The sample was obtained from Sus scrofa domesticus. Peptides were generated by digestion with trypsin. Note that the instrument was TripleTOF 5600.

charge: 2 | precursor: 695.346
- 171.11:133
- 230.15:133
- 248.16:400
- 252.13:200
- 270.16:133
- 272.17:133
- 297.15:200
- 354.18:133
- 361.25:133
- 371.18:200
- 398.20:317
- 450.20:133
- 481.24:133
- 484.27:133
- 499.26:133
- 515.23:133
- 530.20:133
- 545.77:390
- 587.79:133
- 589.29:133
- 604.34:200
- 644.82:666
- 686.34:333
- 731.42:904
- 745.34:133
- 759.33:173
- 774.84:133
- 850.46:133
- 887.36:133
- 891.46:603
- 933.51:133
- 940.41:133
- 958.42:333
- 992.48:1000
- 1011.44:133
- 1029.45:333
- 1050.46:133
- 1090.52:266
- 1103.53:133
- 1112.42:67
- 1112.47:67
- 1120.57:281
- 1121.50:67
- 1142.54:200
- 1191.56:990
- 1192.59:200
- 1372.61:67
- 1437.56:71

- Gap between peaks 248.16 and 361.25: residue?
  Measured gap 113.09 versus residue mass 113.08: a match to leucine or isoleucine (L/I).

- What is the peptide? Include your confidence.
  TPAQTC[+57.0215]PMAAITK, almost certain, 99%

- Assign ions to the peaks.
  - y2, 248.16
- y3, 361.25
- y7, 731.42
- y8, 891.46
- y9, 992.48
- y10, 1120.57
- y11, 1191.56
- y12++, 644.82
- b4, 398.20
- b5, 499.26
- b8, 887.36
- b9, 958.42
- b10, 1029.45
- b11, 1142.54
- y2-H2O, 230.15
- y10-NH3, 1103.53
- y11-NH3++, 587.79
- b3-H2O, 252.13
- b5-H2O, 481.24
- b9-H2O, 940.41
- b10-H2O, 1011.44
- a2, 171.11
- parent-H2O++, 686.34
- PMAA internal, 371.18

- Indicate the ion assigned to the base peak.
  That peak, m/z 992.48, is y9: the last 9 residues (TCPMAAITK), charge 1+.